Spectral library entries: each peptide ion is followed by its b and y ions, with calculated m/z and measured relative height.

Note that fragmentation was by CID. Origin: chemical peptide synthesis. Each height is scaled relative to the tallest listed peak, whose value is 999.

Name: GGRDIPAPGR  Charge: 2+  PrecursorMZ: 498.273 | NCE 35
m/z 175.119 intensiteit 163 [y1]; m/z 232.140 intensiteit 14 [y2]; m/z 249.145 intensiteit 7 [y5 2+]; m/z 250.135 intensiteit 6 [b5 2+]; m/z 271.151 intensiteit 116 [b3]; m/z 298.661 intensiteit 9 [b6 2+]; m/z 329.193 intensiteit 322 [y3]; m/z 334.180 intensiteit 15 [b7 2+]; m/z 363.201 intensiteit 2 [y7 2+]; m/z 386.178 intensiteit 972 [b4]
m/z 400.230 intensiteit 83 [y4]; m/z 411.217 intensiteit 20 [b9 2+]; m/z 441.251 intensiteit 56 [y8 2+]; m/z 469.762 intensiteit 40 [y9 2+]; m/z 596.315 intensiteit 42 [b6]; m/z 610.367 intensiteit 999 [y6]; m/z 667.352 intensiteit 760 [b7]; m/z 725.394 intensiteit 257 [y7]; m/z 764.405 intensiteit 11 [b8]; m/z 821.426 intensiteit 260 [b9]
m/z 881.495 intensiteit 1 [y8]

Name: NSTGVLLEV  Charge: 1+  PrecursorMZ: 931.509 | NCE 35
m/z 360.151 intensiteit 8 [b4]; m/z 360.213 intensiteit 8 [y3]; m/z 459.220 intensiteit 90 [b5]; m/z 473.297 intensiteit 93 [y4]; m/z 572.304 intensiteit 275 [b6]; m/z 572.365 intensiteit 275 [y5]; m/z 629.387 intensiteit 78 [y6]; m/z 685.388 intensiteit 494 [b7]; m/z 730.435 intensiteit 147 [y7]; m/z 814.430 intensiteit 999 [b8]
m/z 817.467 intensiteit 36 [y8]

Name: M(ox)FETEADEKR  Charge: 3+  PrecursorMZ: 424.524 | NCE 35
m/z 152.111 intensiteit 21 [y2 2+]; m/z 175.119 intensiteit 79 [y1]; m/z 216.632 intensiteit 225 [y3 2+]; m/z 274.145 intensiteit 56 [y4 2+]; m/z 295.111 intensiteit 103 [b2]; m/z 303.214 intensiteit 97 [y2]; m/z 309.664 intensiteit 551 [y5 2+]; m/z 374.185 intensiteit 132 [y6 2+]; m/z 424.154 intensiteit 1 [b3]; m/z 432.257 intensiteit 62 [y3]
m/z 489.230 intensiteit 999 [y8 2+]; m/z 525.201 intensiteit 19 [b4]; m/z 547.283 intensiteit 86 [y4]; m/z 549.226 intensiteit 24 [b9 2+]; m/z 562.765 intensiteit 386 [y9 2+]; m/z 618.321 intensiteit 164 [y5]; m/z 654.244 intensiteit 46 [b5]; m/z 725.281 intensiteit 6 [b6]; m/z 747.363 intensiteit 9 [y6]; m/z 840.308 intensiteit 35 [b7]
m/z 848.411 intensiteit 34 [y7]; m/z 969.351 intensiteit 6 [b8]; m/z 977.453 intensiteit 2 [y8]

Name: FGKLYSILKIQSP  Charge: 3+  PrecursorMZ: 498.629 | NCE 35
m/z 167.100 intensiteit 1 [b3 2+]; m/z 203.103 intensiteit 121 [y2]; m/z 205.097 intensiteit 4 [b2]; m/z 286.674 intensiteit 1 [y5 2+]; m/z 305.173 intensiteit 7 [b5 2+]; m/z 331.161 intensiteit 4 [y3]; m/z 333.192 intensiteit 75 [b3]; m/z 343.216 intensiteit 46 [y6 2+]; m/z 348.689 intensiteit 25 [b6 2+]; m/z 399.758 intensiteit 21 [y7 2+]
m/z 405.231 intensiteit 171 [b7 2+]; m/z 443.274 intensiteit 13 [y8 2+]; m/z 444.245 intensiteit 18 [y4]; m/z 446.276 intensiteit 19 [b4]; m/z 461.773 intensiteit 134 [b8 2+]; m/z 524.805 intensiteit 2 [y9 2+]; m/z 525.821 intensiteit 53 [b9 2+]; m/z 572.340 intensiteit 137 [y5]; m/z 581.348 intensiteit 6 [y10 2+]; m/z 582.363 intensiteit 51 [b10 2+]
m/z 609.340 intensiteit 53 [b5]; m/z 645.395 intensiteit 5 [y11 2+]; m/z 646.392 intensiteit 497 [b11 2+]; m/z 673.906 intensiteit 9 [y12 2+]; m/z 685.424 intensiteit 173 [y6]; m/z 689.908 intensiteit 999 [b12 2+]; m/z 696.372 intensiteit 145 [b6]; m/z 798.508 intensiteit 6 [y7]; m/z 809.456 intensiteit 196 [b7]; m/z 885.540 intensiteit 1 [y8]
m/z 922.540 intensiteit 39 [b8]; m/z 1050.635 intensiteit 3 [b9]; m/z 1161.688 intensiteit 1 [y10]; m/z 1163.719 intensiteit 4 [b10]

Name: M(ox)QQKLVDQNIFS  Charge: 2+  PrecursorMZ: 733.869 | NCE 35
m/z 253.118 intensiteit 50 [y2]; m/z 276.101 intensiteit 15 [b2]; m/z 366.202 intensiteit 9 [y3]; m/z 404.160 intensiteit 37 [b3]; m/z 430.221 intensiteit 4 [b7 2+]; m/z 480.245 intensiteit 35 [y4]; m/z 494.250 intensiteit 14 [b8 2+]; m/z 532.255 intensiteit 34 [b4]; m/z 532.293 intensiteit 34 [y9 2+]; m/z 551.271 intensiteit 341 [b9 2+]
m/z 596.322 intensiteit 1 [y10 2+]; m/z 607.814 intensiteit 999 [b10 2+]; m/z 608.304 intensiteit 999 [y5]; m/z 645.339 intensiteit 63 [b5]; m/z 660.351 intensiteit 3 [y11 2+]; m/z 681.348 intensiteit 422 [b11 2+]; m/z 723.331 intensiteit 63 [y6]; m/z 744.407 intensiteit 252 [b6]; m/z 822.399 intensiteit 28 [y7]; m/z 859.434 intensiteit 89 [b7]
m/z 935.483 intensiteit 20 [y8]; m/z 987.493 intensiteit 145 [b8]; m/z 1063.578 intensiteit 17 [y9]; m/z 1101.536 intensiteit 65 [b9]; m/z 1191.637 intensiteit 14 [y10]; m/z 1214.620 intensiteit 149 [b10]; m/z 1319.695 intensiteit 1 [y11]; m/z 1361.688 intensiteit 1 [b11]

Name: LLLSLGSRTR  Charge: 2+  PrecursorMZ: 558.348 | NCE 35
m/z 175.119 intensiteit 115 [y1]; m/z 227.175 intensiteit 329 [b2]; m/z 276.167 intensiteit 80 [y2]; m/z 288.664 intensiteit 44 [y5 2+]; m/z 340.259 intensiteit 63 [b3]; m/z 345.206 intensiteit 71 [y6 2+]; m/z 388.722 intensiteit 179 [y7 2+]; m/z 427.292 intensiteit 260 [b4]; m/z 432.268 intensiteit 34 [y3]; m/z 445.264 intensiteit 461 [y8 2+]
m/z 471.293 intensiteit 42 [b9 2+]; m/z 501.806 intensiteit 270 [y9 2+]; m/z 519.300 intensiteit 137 [y4]; m/z 540.376 intensiteit 999 [b5]; m/z 576.321 intensiteit 213 [y5]; m/z 597.397 intensiteit 21 [b6]; m/z 684.429 intensiteit 41 [b7]; m/z 689.405 intensiteit 149 [y6]; m/z 776.437 intensiteit 192 [y7]; m/z 840.530 intensiteit 93 [b8]
m/z 889.521 intensiteit 302 [y8]; m/z 941.578 intensiteit 174 [b9]; m/z 1002.605 intensiteit 20 [y9]

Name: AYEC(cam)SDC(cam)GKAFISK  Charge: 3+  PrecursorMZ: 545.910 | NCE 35
m/z 174.118 intensiteit 1 [y3 2+]; m/z 234.145 intensiteit 8 [y2]; m/z 235.108 intensiteit 144 [b2]; m/z 247.652 intensiteit 1 [y4 2+]; m/z 283.171 intensiteit 1 [y5 2+]; m/z 347.218 intensiteit 5 [y6 2+]; m/z 347.229 intensiteit 5 [y3]; m/z 364.150 intensiteit 33 [b3]; m/z 375.729 intensiteit 4 [y7 2+]; m/z 494.297 intensiteit 8 [y4]
m/z 513.258 intensiteit 48 [y9 2+]; m/z 524.181 intensiteit 34 [b4]; m/z 556.774 intensiteit 86 [y10 2+]; m/z 565.334 intensiteit 11 [y5]; m/z 571.716 intensiteit 3 [b10 2+]; m/z 611.213 intensiteit 4 [b5]; m/z 636.789 intensiteit 302 [y11 2+]; m/z 645.250 intensiteit 4 [b11 2+]; m/z 701.310 intensiteit 999 [y12 2+]; m/z 701.792 intensiteit 900 [b12 2+]
m/z 726.240 intensiteit 16 [b6]; m/z 745.308 intensiteit 7 [b13 2+]; m/z 750.451 intensiteit 10 [y7]; m/z 782.842 intensiteit 71 [y13 2+]; m/z 886.271 intensiteit 2 [b7]; m/z 910.482 intensiteit 5 [y8]; m/z 943.292 intensiteit 3 [b8]; m/z 1025.508 intensiteit 1 [y9]; m/z 1071.387 intensiteit 1 [b9]; m/z 1112.541 intensiteit 2 [y10]
m/z 1142.424 intensiteit 1 [b10]; m/z 1272.571 intensiteit 1 [y11]; m/z 1289.493 intensiteit 1 [b11]

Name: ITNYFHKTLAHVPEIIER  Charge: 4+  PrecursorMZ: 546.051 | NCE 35
m/z 175.119 intensiteit 47 [y1]; m/z 209.126 intensiteit 8 [y3 2+]; m/z 215.139 intensiteit 114 [b2]; m/z 265.668 intensiteit 7 [y4 2+]; m/z 302.161 intensiteit 17 [b7 3+]; m/z 304.162 intensiteit 34 [y2]; m/z 329.182 intensiteit 25 [b3]; m/z 330.190 intensiteit 21 [y5 2+]; m/z 331.522 intensiteit 35 [y8 3+]; m/z 335.843 intensiteit 8 [b8 3+]
m/z 355.201 intensiteit 16 [y9 3+]; m/z 373.538 intensiteit 22 [b9 3+]; m/z 378.716 intensiteit 999 [y6 2+]; m/z 388.690 intensiteit 21 [b6 2+]; m/z 392.896 intensiteit 15 [y10 3+]; m/z 397.217 intensiteit 16 [b10 3+]; m/z 417.246 intensiteit 114 [y3]; m/z 426.579 intensiteit 71 [y11 3+]; m/z 428.250 intensiteit 106 [y7 2+]; m/z 442.903 intensiteit 79 [b11 3+]
m/z 452.737 intensiteit 76 [b7 2+]; m/z 469.277 intensiteit 112 [y12 3+]; m/z 475.926 intensiteit 226 [b12 3+]; m/z 492.245 intensiteit 132 [b4]; m/z 496.780 intensiteit 163 [y8 2+]; m/z 503.261 intensiteit 105 [b8 2+]; m/z 508.277 intensiteit 147 [b13 3+]; m/z 530.330 intensiteit 264 [y4]; m/z 532.298 intensiteit 206 [y9 2+]; m/z 551.291 intensiteit 25 [b14 3+]
m/z 559.803 intensiteit 46 [b9 2+]; m/z 563.986 intensiteit 98 [y14 3+]; m/z 595.322 intensiteit 53 [b10 2+]; m/z 618.340 intensiteit 195 [y15 3+]; m/z 639.314 intensiteit 117 [b5]; m/z 639.364 intensiteit 117 [y11 2+]; m/z 656.355 intensiteit 613 [y16 3+]; m/z 659.372 intensiteit 108 [y5]; m/z 663.851 intensiteit 263 [b11 2+]; m/z 669.695 intensiteit 72 [b17 3+]
m/z 703.412 intensiteit 132 [y12 2+]; m/z 713.385 intensiteit 855 [b12 2+]; m/z 756.425 intensiteit 561 [y6]; m/z 761.912 intensiteit 112 [b13 2+]; m/z 771.941 intensiteit 37 [y13 2+]; m/z 776.373 intensiteit 29 [b6]; m/z 826.433 intensiteit 47 [b14 2+]; m/z 845.475 intensiteit 40 [y14 2+]; m/z 855.493 intensiteit 37 [y7]; m/z 882.975 intensiteit 62 [b15 2+]
m/z 904.468 intensiteit 8 [b7]; m/z 927.007 intensiteit 12 [y15 2+]; m/z 939.517 intensiteit 1 [b16 2+]; m/z 992.552 intensiteit 10 [y8]; m/z 1034.552 intensiteit 6 [y17 2+]; m/z 1063.589 intensiteit 5 [y9]; m/z 1118.599 intensiteit 7 [b9]; m/z 1189.636 intensiteit 2 [b10]; m/z 1326.695 intensiteit 1 [b11]

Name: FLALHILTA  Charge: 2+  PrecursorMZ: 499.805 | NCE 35
m/z 191.103 intensiteit 376 [y2]; m/z 261.160 intensiteit 370 [b2]; m/z 304.187 intensiteit 44 [y3]; m/z 332.197 intensiteit 79 [b3]; m/z 334.211 intensiteit 4 [y6 2+]; m/z 348.216 intensiteit 3 [b6 2+]; m/z 404.758 intensiteit 56 [b7 2+]; m/z 417.271 intensiteit 55 [y4]; m/z 445.281 intensiteit 34 [b4]; m/z 455.281 intensiteit 999 [b8 2+]
m/z 554.330 intensiteit 77 [y5]; m/z 582.340 intensiteit 65 [b5]; m/z 667.414 intensiteit 118 [y6]; m/z 695.424 intensiteit 114 [b6]; m/z 738.451 intensiteit 961 [y7]; m/z 808.508 intensiteit 936 [b7]; m/z 851.535 intensiteit 27 [y8]; m/z 909.556 intensiteit 108 [b8]

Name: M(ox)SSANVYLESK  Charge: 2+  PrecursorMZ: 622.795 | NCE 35
m/z 234.145 intensiteit 368 [y2]; m/z 235.075 intensiteit 189 [b2]; m/z 320.171 intensiteit 18 [y5 2+]; m/z 322.107 intensiteit 68 [b3]; m/z 363.187 intensiteit 310 [y3]; m/z 393.144 intensiteit 156 [b4]; m/z 426.727 intensiteit 34 [y7 2+]; m/z 462.245 intensiteit 92 [y8 2+]; m/z 476.271 intensiteit 544 [y4]; m/z 505.761 intensiteit 145 [y9 2+]
m/z 507.187 intensiteit 238 [b5]; m/z 549.277 intensiteit 87 [y10 2+]; m/z 606.255 intensiteit 431 [b6]; m/z 639.335 intensiteit 999 [y5]; m/z 738.403 intensiteit 340 [y6]; m/z 769.319 intensiteit 92 [b7]; m/z 852.446 intensiteit 598 [y7]; m/z 882.403 intensiteit 155 [b8]; m/z 923.483 intensiteit 827 [y8]; m/z 1010.515 intensiteit 443 [y9]
m/z 1011.445 intensiteit 412 [b9]; m/z 1097.547 intensiteit 130 [y10]; m/z 1098.477 intensiteit 168 [b10]

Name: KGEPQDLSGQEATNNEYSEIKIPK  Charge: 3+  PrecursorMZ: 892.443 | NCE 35
m/z 315.166 intensiteit 155 [b3]; m/z 328.156 intensiteit 23 [b6 2+]; m/z 357.250 intensiteit 197 [y3]; m/z 364.239 intensiteit 7 [y6 2+]; m/z 407.755 intensiteit 34 [y7 2+]; m/z 412.219 intensiteit 26 [b4]; m/z 428.214 intensiteit 48 [b8 2+]; m/z 456.725 intensiteit 82 [b9 2+]; m/z 485.345 intensiteit 213 [y4]; m/z 489.287 intensiteit 20 [y8 2+]
m/z 520.754 intensiteit 90 [b10 2+]; m/z 540.278 intensiteit 153 [b5]; m/z 553.808 intensiteit 55 [y9 2+]; m/z 585.275 intensiteit 152 [b11 2+]; m/z 598.429 intensiteit 209 [y5]; m/z 610.830 intensiteit 191 [y10 2+]; m/z 620.794 intensiteit 160 [b12 2+]; m/z 655.305 intensiteit 438 [b6]; m/z 667.851 intensiteit 162 [y11 2+]; m/z 671.318 intensiteit 160 [b13 2+]
m/z 718.375 intensiteit 238 [y12 2+]; m/z 727.471 intensiteit 249 [y6]; m/z 728.339 intensiteit 117 [b14 2+]; m/z 753.894 intensiteit 303 [y13 2+]; m/z 768.389 intensiteit 569 [b7]; m/z 785.361 intensiteit 209 [b15 2+]; m/z 814.503 intensiteit 521 [y7]; m/z 818.415 intensiteit 300 [y14 2+]; m/z 849.882 intensiteit 579 [b16 2+]; m/z 855.421 intensiteit 510 [b8]
m/z 910.955 intensiteit 184 [y16 2+]; m/z 912.442 intensiteit 91 [b9]; m/z 931.414 intensiteit 168 [b17 2+]; m/z 954.471 intensiteit 343 [y17 2+]; m/z 974.930 intensiteit 47 [b18 2+]; m/z 977.567 intensiteit 756 [y8]; m/z 1011.013 intensiteit 532 [y18 2+]; m/z 1039.451 intensiteit 268 [b19 2+]; m/z 1040.501 intensiteit 348 [b10]; m/z 1068.526 intensiteit 348 [y19 2+]
m/z 1095.993 intensiteit 315 [b20 2+]; m/z 1106.609 intensiteit 293 [y9]; m/z 1160.040 intensiteit 281 [b21 2+]; m/z 1169.543 intensiteit 411 [b11]; m/z 1181.082 intensiteit 999 [y21 2+]; m/z 1220.652 intensiteit 395 [y10]; m/z 1240.580 intensiteit 606 [b12]; m/z 1245.603 intensiteit 72 [y22 2+]; m/z 1265.109 intensiteit 83 [b23 2+]; m/z 1274.114 intensiteit 310 [y23 2+]
m/z 1334.695 intensiteit 248 [y11]; m/z 1341.628 intensiteit 214 [b13]; m/z 1435.743 intensiteit 123 [y12]; m/z 1455.671 intensiteit 112 [b14]; m/z 1506.780 intensiteit 75 [y13]; m/z 1569.714 intensiteit 27 [b15]; m/z 1698.757 intensiteit 50 [b16]; m/z 1763.881 intensiteit 15 [y15]; m/z 1861.820 intensiteit 21 [b17]

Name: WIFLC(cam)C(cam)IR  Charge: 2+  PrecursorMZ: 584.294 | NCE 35
m/z 175.119 intensiteit 12 [y1]; m/z 288.203 intensiteit 9 [y2]; m/z 300.171 intensiteit 211 [b2]; m/z 304.636 intensiteit 1 [y4 2+]; m/z 361.178 intensiteit 1 [y5 2+]; m/z 434.712 intensiteit 56 [y6 2+]; m/z 447.239 intensiteit 106 [b3]; m/z 448.234 intensiteit 112 [y3]; m/z 491.254 intensiteit 5 [y7 2+]; m/z 560.323 intensiteit 64 [b4]
m/z 608.264 intensiteit 172 [y4]; m/z 720.354 intensiteit 19 [b5]; m/z 721.348 intensiteit 188 [y5]; m/z 868.417 intensiteit 999 [y6]; m/z 880.384 intensiteit 10 [b6]; m/z 981.501 intensiteit 21 [y7]; m/z 993.469 intensiteit 36 [b7]